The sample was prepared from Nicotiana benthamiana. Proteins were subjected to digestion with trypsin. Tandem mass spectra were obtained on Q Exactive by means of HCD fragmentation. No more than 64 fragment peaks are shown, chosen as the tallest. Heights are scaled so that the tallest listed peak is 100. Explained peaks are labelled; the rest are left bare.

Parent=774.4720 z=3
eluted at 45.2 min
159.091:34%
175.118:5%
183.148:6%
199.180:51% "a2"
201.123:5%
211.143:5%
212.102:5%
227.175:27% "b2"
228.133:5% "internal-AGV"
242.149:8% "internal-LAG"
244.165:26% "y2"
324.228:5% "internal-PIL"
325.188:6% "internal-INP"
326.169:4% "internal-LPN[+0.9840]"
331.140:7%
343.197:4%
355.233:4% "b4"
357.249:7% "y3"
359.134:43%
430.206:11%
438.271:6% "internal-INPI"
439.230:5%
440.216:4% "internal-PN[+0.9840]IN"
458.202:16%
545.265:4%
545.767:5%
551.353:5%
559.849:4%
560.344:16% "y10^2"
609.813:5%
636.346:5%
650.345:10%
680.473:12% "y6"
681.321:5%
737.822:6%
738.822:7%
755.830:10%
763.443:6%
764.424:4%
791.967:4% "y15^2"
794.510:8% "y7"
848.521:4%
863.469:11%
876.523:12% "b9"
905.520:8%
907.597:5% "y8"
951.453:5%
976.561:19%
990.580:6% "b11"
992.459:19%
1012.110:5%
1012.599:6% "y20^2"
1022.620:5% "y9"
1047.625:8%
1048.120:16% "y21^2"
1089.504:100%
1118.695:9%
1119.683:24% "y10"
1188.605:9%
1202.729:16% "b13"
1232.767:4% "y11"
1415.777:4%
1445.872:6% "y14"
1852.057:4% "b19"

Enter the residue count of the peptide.
Number of residues: 23.

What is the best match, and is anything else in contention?
LLAGVTIAHGGVLPN[+0.9840]INPILLPK
Assignment confidence: 0.99

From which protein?
Histone H2A (LOC104247388, A0A1U7YID1, Nicotiana sylvestris), residues 105 to 127 (shared; other genes: 3).

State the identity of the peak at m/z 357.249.
m/z 357.249 = y3; the last 3 residues (LPK), charge 1+.